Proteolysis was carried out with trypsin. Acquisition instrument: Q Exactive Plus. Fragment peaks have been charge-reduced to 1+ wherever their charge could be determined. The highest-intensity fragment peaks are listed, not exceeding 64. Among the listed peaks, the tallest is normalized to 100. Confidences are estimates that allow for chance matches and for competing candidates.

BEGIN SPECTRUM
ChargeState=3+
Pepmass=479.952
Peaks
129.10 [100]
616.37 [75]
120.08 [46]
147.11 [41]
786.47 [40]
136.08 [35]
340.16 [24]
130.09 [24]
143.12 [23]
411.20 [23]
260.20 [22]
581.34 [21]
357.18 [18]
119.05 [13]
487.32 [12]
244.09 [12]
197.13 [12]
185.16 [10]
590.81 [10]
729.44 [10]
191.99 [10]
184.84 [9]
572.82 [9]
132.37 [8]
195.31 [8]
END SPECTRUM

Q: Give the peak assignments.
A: {"129.10": "y1-H2O", "130.09": "y1-NH3", "147.11": "y1", "260.20": "y2", "340.16": "internal PGAN", "357.18": "internal IEN", "411.20": "internal PGANA", "487.32": "y4", "581.34": "b6", "616.37": "y5", "729.44": "y6", "786.47": "y7"}

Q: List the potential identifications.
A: KIPGANAGIENILK, confident

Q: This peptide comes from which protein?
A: TonB-dependent receptor (BKM63_01960, A0A1J7CWM2), residues 131 to 144 (not unique: other genes encoding it, 1).

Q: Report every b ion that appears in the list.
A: b6.

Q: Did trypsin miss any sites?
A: Count: 1. Location: after K1.

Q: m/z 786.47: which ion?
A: The ion y7 accounts for m/z 786.47: the last 7 residues (GIENILK), charge 1+.